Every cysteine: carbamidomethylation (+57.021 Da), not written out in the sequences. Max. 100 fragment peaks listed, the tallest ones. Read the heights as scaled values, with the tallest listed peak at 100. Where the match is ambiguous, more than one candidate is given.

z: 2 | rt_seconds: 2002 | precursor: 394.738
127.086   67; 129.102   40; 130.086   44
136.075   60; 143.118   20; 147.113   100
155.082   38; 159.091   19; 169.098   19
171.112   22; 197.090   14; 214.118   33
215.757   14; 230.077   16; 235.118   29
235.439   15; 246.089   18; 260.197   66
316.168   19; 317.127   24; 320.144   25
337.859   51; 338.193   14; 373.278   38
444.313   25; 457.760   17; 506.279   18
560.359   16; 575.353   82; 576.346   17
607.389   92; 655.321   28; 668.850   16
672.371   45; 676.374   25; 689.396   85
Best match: VNMALLK
Confidence: 0.99
PTMs: none | Elemental formula: C35H65N9O9S | Theoretical neutral mass: 787.4626 Da | Matched intensity: 50% | Backbone bonds with an ion: 6 of 6 | Protein match: Cytoplasmic FMR1-interacting protein homolog (gex-2, O44518) | Location: 774-780 | Organism: Caenorhabditis elegans | Precursor neutral mass: 787.461 Da
Peak assignments:
- y1, 147.113
- y6, 689.396
- y5, 575.353
- y2, 260.197
- y6-NH3, 672.371
- y1-NH3, 130.086
- y1-H2O, 129.102
- y3, 373.278
- b2, 214.118
- y4, 444.313
- int NMA, 317.127
- int MAL, 316.168
- int NM, 246.089
- b2-NH3, 197.090

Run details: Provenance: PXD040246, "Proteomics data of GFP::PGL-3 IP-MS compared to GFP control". The sample comes from Caenorhabditis elegans. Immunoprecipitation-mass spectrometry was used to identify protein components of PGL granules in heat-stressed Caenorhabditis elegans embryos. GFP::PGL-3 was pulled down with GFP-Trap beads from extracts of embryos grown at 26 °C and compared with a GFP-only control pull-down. The peptides result from digestion with trypsin. The spectra come from Orbitrap Exploris 480, and fragmentation was by HCD.